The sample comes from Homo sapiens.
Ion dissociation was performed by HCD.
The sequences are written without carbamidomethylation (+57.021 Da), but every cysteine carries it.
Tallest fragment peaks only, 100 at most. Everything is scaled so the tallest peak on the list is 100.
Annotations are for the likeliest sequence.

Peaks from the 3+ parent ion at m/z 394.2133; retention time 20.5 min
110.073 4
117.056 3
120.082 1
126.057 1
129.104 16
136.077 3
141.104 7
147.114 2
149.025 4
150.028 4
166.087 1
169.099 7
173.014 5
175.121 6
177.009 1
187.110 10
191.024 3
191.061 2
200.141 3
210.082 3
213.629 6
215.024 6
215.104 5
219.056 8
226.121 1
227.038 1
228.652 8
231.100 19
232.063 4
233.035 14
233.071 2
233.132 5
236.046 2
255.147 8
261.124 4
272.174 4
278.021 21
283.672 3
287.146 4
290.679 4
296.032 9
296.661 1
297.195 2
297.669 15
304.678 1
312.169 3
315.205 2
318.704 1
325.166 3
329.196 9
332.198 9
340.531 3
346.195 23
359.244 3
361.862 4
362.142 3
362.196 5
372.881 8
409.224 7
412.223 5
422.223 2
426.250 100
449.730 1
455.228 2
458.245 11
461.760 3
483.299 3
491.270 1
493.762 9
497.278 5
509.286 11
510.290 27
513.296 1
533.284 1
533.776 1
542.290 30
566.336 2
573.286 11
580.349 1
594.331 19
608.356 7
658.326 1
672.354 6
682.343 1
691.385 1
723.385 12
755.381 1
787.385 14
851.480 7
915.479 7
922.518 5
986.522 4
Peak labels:
- y1, 175.121
- y2, 272.174
- y3, 329.196
- y4, 426.250
- y4++, 213.629
- y5, 573.286
- y5++, 287.146
- y6, 672.354
- y7, 787.385
- y8, 915.479
- y8++, 458.245
- y9, 986.522
- y9++, 493.762
- y10++, 542.290
- y10+++, 361.862
- b6++, 304.678
- b7, 755.381
- b9++, 455.228
- y2-NH3, 255.147
- y3-NH3, 312.169
- y4-NH3, 409.224
- y5-CH4SO, 509.286
- y6-CH4SO, 608.356
- y7-CH4SO, 723.385
- y8-CH4SO, 851.480
- y8-NH3++, 449.730
- y9-CH4SO, 922.518
- y9-CH4SO++, 461.760
- y10-CH4SO++, 510.290
- y10-H2O++, 533.284
- y10-NH3++, 533.776
- b5-H2O, 491.270
- b7-CH4SO, 691.385
- parent-CH4SO+++, 372.881
- internal PAK, 297.195
- internal DVM(+15.99), 362.142
- internal PAKD, 412.223
- internal PAKDVM(+15.99), 658.326
Best hit: PPAKDVM(+15.99)PGPR
Confidence: very strong, 99%
Elemental formula: C51H85N15O15S | Calculated monoisotopic mass: 1179.6070 Da | Share of listed intensity explained: 54% | Stretches of unproven order: none